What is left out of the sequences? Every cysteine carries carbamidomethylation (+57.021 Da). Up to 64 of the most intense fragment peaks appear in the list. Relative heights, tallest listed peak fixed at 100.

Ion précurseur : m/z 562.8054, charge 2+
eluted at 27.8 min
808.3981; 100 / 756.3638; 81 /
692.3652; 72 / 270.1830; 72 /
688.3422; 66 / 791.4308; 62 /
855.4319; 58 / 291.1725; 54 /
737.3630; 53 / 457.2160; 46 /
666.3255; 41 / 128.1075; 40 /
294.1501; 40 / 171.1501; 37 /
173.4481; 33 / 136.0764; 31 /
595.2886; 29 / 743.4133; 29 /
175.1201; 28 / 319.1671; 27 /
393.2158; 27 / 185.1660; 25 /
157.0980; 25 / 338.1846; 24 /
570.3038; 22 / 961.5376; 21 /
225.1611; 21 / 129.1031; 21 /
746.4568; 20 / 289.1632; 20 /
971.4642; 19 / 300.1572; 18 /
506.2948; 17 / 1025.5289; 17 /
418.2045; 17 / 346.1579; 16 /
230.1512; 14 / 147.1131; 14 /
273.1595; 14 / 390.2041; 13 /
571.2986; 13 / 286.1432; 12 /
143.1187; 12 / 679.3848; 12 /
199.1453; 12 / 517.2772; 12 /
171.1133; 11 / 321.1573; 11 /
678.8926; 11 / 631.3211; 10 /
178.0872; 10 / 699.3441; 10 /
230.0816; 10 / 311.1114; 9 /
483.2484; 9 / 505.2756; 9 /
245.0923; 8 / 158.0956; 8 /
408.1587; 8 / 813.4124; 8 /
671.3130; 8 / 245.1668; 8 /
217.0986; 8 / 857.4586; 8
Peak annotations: {"y1 +K": 147.1131, "y2 +M[Oxidation]": 294.1501, "y3 +Y": 457.2160, "y4 +I": 570.3038, "y5 +E": 699.3441, "y6 +G": 756.3638, "y7 +V": 855.4319, "y9 +GI": 1025.5289, "b2 +VG": 157.0980, "b3 +I": 270.1830, "y2-CH4SO": 230.1512, "y3-CH4SO": 393.2158, "y6-CH4SO": 692.3652, "y7-CH4SO": 791.4308, "y9-CH4SO": 961.5376, "a2": 129.1031, "int. VGE": 286.1432, "int. GEI": 300.1572, "imm(Y)": 136.0764}
Match: VGIVGEIYM[Oxidation]K - 99%
Intensity explained: 41%; Bonds covered: 9 of 9; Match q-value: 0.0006; Measured neutral mass: 1123.596 Da

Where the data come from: Derived from Fusobacterium nucleatum subsp. nucleatum ATCC 23726. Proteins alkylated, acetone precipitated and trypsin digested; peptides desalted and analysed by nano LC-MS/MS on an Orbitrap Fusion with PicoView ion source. Conditions of this sample: strain: ATCC 23726. Proteins were cut into peptides with trypsin. Fragment spectra were generated by HCD and measured on Orbitrap Fusion.